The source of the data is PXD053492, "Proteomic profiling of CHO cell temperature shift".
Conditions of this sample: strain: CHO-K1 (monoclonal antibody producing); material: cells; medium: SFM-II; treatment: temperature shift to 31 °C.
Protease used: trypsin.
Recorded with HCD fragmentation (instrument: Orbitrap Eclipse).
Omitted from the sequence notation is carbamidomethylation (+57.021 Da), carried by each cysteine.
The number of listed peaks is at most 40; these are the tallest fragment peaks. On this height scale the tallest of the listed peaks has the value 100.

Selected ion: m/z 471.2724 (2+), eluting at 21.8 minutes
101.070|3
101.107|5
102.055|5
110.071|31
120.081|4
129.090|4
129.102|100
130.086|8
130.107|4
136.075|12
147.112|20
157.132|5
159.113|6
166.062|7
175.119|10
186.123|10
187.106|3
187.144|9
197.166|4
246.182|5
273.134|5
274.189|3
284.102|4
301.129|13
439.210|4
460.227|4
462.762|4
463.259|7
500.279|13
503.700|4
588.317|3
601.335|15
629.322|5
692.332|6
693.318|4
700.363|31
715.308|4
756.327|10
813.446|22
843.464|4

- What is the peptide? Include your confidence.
  #1 KLAEPVER	99%

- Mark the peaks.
  700.363 y6 | 813.446 y7 | 500.279 y4 | 175.119 y1 | 101.107 a1 | 629.322 y5 | 102.055 immonium E | 462.762 parent-NH3^2+

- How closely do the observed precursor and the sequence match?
  m/z (calc) = 471.2744; error = -4.2 ppm.

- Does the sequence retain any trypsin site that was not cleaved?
  1 missed: after K1.

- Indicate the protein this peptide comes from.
  La-related protein 4B isoform X1 (Larp4b, A0A9J7FI18), residues 707 to 714; the same sequence is also encoded elsewhere (other genes: 1).